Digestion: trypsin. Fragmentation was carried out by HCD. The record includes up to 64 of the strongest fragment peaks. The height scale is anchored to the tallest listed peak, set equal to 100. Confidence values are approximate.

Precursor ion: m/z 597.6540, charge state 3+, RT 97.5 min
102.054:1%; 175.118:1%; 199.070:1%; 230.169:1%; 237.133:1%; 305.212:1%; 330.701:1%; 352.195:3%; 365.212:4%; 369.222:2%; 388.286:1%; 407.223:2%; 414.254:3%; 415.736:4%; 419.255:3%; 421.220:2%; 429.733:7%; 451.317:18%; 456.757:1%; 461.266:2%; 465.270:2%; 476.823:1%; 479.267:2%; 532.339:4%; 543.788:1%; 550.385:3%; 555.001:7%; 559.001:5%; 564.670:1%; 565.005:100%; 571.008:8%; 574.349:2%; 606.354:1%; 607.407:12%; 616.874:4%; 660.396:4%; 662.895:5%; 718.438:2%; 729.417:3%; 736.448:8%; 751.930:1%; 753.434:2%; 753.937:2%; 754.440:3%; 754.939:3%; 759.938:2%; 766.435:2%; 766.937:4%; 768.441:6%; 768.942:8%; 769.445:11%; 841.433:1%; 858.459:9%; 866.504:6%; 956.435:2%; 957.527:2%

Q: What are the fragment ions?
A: y(1) +K(tmtpro) 451.32; y(2) +V 550.39; y(3) +G 607.41; y(4) +E 736.45; b(1) +(tmtpro)-N 419.26; b(2) +L 532.34; b(3) +Q 660.40; b(5) +S(ph)E 956.44; y(4)-H2O 718.44; b(4)-H3PO4 729.42; b(5)-H3PO4 858.46; b(6)-H3PO4 957.53; imm. E 102.05; intact tag 305.21

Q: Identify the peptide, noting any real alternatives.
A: (tmtpro)-NLQS(ph)EVEGVK(tmtpro) (99%)

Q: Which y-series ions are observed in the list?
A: y1, y2, y3 and y4.

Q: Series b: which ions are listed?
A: b1, b2, b3 and b5.